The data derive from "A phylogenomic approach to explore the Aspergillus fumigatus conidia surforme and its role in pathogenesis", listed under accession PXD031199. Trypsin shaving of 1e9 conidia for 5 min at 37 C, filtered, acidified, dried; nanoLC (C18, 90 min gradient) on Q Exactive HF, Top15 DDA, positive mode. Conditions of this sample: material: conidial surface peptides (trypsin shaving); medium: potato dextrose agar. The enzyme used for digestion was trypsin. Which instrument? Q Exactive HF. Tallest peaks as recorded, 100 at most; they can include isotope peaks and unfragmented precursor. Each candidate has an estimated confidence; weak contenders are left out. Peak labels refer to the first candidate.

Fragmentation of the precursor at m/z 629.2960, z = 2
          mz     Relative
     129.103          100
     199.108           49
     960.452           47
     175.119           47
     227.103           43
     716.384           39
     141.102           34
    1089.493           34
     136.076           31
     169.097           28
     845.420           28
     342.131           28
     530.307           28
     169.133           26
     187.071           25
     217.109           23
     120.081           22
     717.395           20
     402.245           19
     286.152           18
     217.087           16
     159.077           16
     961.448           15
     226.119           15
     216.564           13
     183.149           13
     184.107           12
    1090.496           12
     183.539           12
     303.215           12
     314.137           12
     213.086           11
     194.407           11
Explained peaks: 960.452 = y(7) | 175.119 = y(1) | 716.384 = y(5) | 141.102 = a(2) | 1089.493 = y(8) | 169.097 = b(2) | 845.420 = y(6) | 342.131 = int. PED | 530.307 = y(4) | 402.245 = y(3) | 286.152 = y(2)-NH3 | 961.448 = y(7) iso1 | 1090.496 = y(8) iso1
Top candidate: APEDEWQVQR - 0.99
Modifications: none; Calculated mass: 1256.5786 Da; Precursor mass error: -0.9 ppm; Explained intensity: 44%; Backbone bonds with an ion: 7 of 9; Cleavage: one end was not made by the enzyme; Residues whose order the peaks leave open: A1-P2, V8-Q9